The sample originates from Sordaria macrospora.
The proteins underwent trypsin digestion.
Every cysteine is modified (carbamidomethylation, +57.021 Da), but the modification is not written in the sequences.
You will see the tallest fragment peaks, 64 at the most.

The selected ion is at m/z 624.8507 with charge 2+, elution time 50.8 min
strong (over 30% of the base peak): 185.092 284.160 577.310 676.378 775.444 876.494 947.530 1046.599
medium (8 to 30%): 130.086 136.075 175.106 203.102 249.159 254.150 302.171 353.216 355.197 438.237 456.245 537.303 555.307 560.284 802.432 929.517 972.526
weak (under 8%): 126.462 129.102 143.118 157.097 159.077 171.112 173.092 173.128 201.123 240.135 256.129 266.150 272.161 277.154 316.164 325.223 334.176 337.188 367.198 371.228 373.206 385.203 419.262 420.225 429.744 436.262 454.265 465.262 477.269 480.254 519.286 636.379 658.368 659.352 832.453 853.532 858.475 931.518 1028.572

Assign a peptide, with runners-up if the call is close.
TTVATVVPFASR, probability 99%

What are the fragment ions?
m/z 480.254: y4
m/z 577.310: y5
m/z 676.378: y6
m/z 775.444: y7
m/z 876.494: y8
m/z 947.530: y9
m/z 1046.599: y10
m/z 203.102: b2
m/z 302.171: b3
m/z 373.206: b4
m/z 316.164: y3-NH3
m/z 560.284: y5-NH3
m/z 658.368: y6-H2O
m/z 659.352: y6-NH3
m/z 858.475: y8-H2O
m/z 429.744: y8-H2O++
m/z 929.517: y9-H2O
m/z 465.262: y9-H2O++
m/z 185.092: b2-H2O
m/z 284.160: b3-H2O
m/z 355.197: b4-H2O
m/z 456.245: b5-H2O
m/z 555.307: b6-H2O
m/z 175.106: a2
m/z 143.118: internal VA-CO
m/z 159.077: internal AS
m/z 171.112: internal VA
m/z 173.092: internal AT
m/z 173.128: internal TV-CO
m/z 201.123: internal TV
m/z 254.150: internal TVA-H2O
m/z 272.161: internal TVA
m/z 371.228: internal VATV

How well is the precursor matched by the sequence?
Error -0.4 ppm vs. calculated m/z 624.8510.

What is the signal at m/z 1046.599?
m/z 1046.599 is y10: the last 10 residues (VATVVPFASR), charge 1+.

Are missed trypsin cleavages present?
None present.